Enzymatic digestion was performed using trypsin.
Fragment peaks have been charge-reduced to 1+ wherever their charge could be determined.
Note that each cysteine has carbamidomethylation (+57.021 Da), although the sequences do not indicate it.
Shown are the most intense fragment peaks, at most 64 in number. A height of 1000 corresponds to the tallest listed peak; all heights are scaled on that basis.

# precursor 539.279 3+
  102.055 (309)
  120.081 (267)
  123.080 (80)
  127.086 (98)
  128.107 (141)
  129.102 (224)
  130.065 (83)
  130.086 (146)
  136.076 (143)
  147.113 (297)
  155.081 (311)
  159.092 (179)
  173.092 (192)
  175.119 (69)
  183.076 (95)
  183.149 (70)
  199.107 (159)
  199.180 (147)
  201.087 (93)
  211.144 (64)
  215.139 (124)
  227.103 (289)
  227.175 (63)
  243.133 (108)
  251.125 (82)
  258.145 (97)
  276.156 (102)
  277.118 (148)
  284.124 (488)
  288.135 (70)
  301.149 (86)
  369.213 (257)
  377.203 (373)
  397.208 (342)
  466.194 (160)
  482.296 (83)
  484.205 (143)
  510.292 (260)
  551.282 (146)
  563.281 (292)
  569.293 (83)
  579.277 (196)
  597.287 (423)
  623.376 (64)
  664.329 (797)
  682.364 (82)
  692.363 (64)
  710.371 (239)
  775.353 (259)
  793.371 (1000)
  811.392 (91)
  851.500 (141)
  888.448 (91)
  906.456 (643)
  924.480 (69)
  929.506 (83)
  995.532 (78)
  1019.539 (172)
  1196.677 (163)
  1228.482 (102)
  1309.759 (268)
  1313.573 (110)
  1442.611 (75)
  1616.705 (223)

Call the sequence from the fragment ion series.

The precursor ion at m/z 539.279 carries charge 3+, so its neutral mass is 1614.815 Da.

Here is the y series, read from the C-terminus and starting from water plus a proton (19.018):
y1 147.113: +128.095 = K
y2 276.156: +129.043 = E
y3 377.203: +101.047 = T
y4 563.281: +186.078 = W
y5 664.329: +101.048 = T
y6 793.371: +129.042 = E
y7 906.456: +113.085 = L/I
y8 1019.539: +113.083 = L/I
From the final y ion to the full peptide (MH+): 596.28 = a stretch of undetermined residues

b series, N-terminal residue first, counted from a proton (1.007):
b2 201.087: +200.080 = a gap (could be A + E, in either order)
b? 484.205: +283.118 = a gap (could be P + W, in either order)
b? 597.287: +113.082 = L/I
b? 710.371: +113.084 = L/I

These steps get as far as (200.080 Da)(283.118 Da)LLLETWTEK, leaving the gaps open. Any L could be I.

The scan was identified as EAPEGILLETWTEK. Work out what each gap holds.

The gap of 200.080 is EA, calculated 200.080.
The gap of 283.118 is PEG, calculated 283.117.
The whole peptide comes to 1614.814 Da, against 1614.815 measured.

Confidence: high
Interpreted peaks:
- 102.055: a1
- 129.102: y1-H2O
- 130.086: y1-NH3
- 147.113: y1
- 159.092: imm(W)
- 173.092: a2
- 183.076: b2-H2O
- 199.107: internal PE-CO
- 199.180: internal IL-CO
- 201.087: b2
- 215.139: internal LE-CO
- 227.103: internal PE
- 227.175: internal IL
- 243.133: internal LE
- 258.145: y2-H2O
- 276.156: y2
- 284.124: internal PEG
- 288.135: internal TW
- 377.203: y3
- 397.208: internal PEGI
- 466.194: b5-H2O
- 484.205: b5
- 510.292: internal PEGIL
- 563.281: y4
- 569.293: a6
- 579.277: b6-H2O
- 597.287: b6
- 623.376: internal PEGILL
- 664.329: y5
- 692.363: b7-H2O
- 710.371: b7
- 793.371: y6
- 888.448: y7-H2O
- 906.456: y7
- 1019.539: y8